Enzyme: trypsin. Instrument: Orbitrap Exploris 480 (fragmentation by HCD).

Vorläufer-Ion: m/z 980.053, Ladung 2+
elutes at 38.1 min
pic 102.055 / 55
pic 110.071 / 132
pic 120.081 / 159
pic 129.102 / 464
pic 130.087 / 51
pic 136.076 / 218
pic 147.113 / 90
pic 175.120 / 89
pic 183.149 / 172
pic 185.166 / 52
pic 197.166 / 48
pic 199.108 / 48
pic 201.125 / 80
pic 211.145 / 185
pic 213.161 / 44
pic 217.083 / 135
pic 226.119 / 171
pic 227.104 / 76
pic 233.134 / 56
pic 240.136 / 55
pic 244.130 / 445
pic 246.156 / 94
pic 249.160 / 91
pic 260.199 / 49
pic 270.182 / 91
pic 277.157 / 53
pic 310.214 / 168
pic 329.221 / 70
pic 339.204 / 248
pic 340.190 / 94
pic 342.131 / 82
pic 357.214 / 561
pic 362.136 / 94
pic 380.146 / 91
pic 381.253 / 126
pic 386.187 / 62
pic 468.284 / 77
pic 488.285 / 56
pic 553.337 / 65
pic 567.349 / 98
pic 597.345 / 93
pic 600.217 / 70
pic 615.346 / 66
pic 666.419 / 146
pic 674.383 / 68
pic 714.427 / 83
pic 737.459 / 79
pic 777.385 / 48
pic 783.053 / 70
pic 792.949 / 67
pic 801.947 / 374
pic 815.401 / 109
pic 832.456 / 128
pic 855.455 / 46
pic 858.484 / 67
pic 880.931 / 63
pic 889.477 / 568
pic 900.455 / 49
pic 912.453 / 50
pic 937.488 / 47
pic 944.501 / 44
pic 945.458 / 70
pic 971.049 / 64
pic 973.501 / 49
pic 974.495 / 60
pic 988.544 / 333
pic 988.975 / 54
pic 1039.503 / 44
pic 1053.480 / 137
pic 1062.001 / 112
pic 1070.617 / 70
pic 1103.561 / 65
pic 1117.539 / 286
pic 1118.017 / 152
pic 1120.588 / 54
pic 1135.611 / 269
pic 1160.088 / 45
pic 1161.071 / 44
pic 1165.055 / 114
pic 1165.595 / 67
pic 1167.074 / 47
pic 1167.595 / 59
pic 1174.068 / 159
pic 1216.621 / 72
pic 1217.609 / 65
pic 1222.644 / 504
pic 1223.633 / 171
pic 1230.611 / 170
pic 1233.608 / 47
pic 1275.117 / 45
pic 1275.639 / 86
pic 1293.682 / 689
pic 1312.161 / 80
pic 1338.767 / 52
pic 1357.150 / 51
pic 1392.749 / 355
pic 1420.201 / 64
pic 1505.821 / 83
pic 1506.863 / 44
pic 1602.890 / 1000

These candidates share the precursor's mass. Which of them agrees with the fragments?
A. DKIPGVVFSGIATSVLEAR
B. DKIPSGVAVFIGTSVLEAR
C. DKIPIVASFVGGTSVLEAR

It's C: DKIPIVASFVGGTSVLEAR. Matched b and y fragment ions: 11 for A, 12 for B and 22 for C.

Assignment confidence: 99%
Explained peaks: y1 (175.12); y2 (246.16); y4 (488.29); y6 (674.38); y8 (832.46); y9 (889.48); y10 (988.54); y11 (1135.61); y12 (1222.64); y13 (1293.68); y14 (1392.75); y15 (1505.82); y16 (1602.89); y16++ (801.95); y17++ (858.48); b2 (244.13); b3 (357.21); b5 (567.35); b6 (666.42); b7 (737.46); b10 (1070.62); b16++ (792.95); b2-H2O (226.12); b2-NH3 (227.10); b3-H2O (339.20); b3-NH3 (340.19); a3 (329.22); precursor-H2O++ (971.05); int IP-CO (183.15); int IV-CO (185.17); int IP (211.15); int IV (213.16); int PIV (310.21); int PIVA (381.25); int PIVAS (468.28); Imm-E (102.06); Imm-F (120.08)